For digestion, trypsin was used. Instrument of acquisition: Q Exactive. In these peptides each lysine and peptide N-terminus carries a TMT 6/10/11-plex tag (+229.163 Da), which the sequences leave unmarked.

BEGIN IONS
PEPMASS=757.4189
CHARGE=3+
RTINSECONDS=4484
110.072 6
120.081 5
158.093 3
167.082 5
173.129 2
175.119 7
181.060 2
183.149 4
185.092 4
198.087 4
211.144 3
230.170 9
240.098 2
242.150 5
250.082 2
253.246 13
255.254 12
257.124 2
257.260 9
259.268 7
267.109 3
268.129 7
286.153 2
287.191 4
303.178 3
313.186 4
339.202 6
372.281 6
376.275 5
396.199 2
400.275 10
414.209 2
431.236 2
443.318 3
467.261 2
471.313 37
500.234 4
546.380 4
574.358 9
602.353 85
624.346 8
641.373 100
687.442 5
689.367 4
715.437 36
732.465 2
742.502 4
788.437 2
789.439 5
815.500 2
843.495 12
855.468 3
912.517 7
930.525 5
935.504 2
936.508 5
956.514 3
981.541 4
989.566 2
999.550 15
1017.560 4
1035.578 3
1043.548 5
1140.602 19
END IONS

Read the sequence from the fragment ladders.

Precursor: m/z 757.4189; charge: 3+; neutral mass: 2269.235 Da.

From the C-terminus, the y series, with water plus one proton (19.018) as its origin:
y1 175.119: +156.101 = R
y2 303.178: +128.059 = Q
y3 431.236: +128.058 = Q
y5 641.373: +210.137 = possibly L/I + P (order not shown)
y7 855.468: +214.095 = possibly D + V (order not shown)
y8 956.514: +101.046 = T
y9 1043.548: +87.034 = S
y10 1140.602: +97.054 = P
Spacing between the final y ion and MH+: 1129.64 = unidentified residues

With a proton (1.007) as the starting point, the b ladder from the N-terminus reads:
b1 287.191: +286.184 = G with the terminal +229.16
b2 400.275: +113.084 = L/I
b3 471.313: +71.038 = A
b4 602.353: +131.040 = M
b5 715.437: +113.084 = L/I
b6 843.495: +128.058 = Q
b7 930.525: +87.030 = S
b8 1017.560: +87.035 = S

Joining the ladders at b 1017.560 and y 1140.602: 113.09 = L/I

Reading, N- to C-terminus: GLAMLQSSLPST[214.095][210.137]QQR (unresolved stretches are given as masses). L is written for L/I.

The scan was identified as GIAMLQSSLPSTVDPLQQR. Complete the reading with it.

The gap of 214.095 is VD, calculated 214.095.
The gap of 210.137 is PL, calculated 210.137.
Total: 2269.230 Da calculated, 2269.235 Da from the precursor.

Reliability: 99%
What each peak is: 158.093 -> y1-NH3; 167.082 -> int. PS-H2O; 175.119 -> y1; 183.149 -> int. LP-CO; 185.092 -> int. PS; 211.144 -> int. LP; 230.170 -> whole tag; 242.150 -> int. LQ; 257.124 -> int. QQ; 286.153 -> y2-NH3; 287.191 -> b1; 303.178 -> y2; 339.202 -> int. PLQ; 372.281 -> a2; 400.275 -> b2; 414.209 -> y3-NH3; 431.236 -> y3; 443.318 -> a3; 467.261 -> int. PLQQ; 471.313 -> b3; 500.234 -> int. PSTVD; 574.358 -> a4; 602.353 -> b4; 624.346 -> y5-NH3; 641.373 -> y5; 687.442 -> a5; 715.437 -> b5; 815.500 -> a6; 843.495 -> b6; 855.468 -> y7; 912.517 -> b7-H2O; 930.525 -> b7; 956.514 -> y8; 989.566 -> a8; 999.550 -> b8-H2O; 1017.560 -> b8; 1043.548 -> y9; 1140.602 -> y10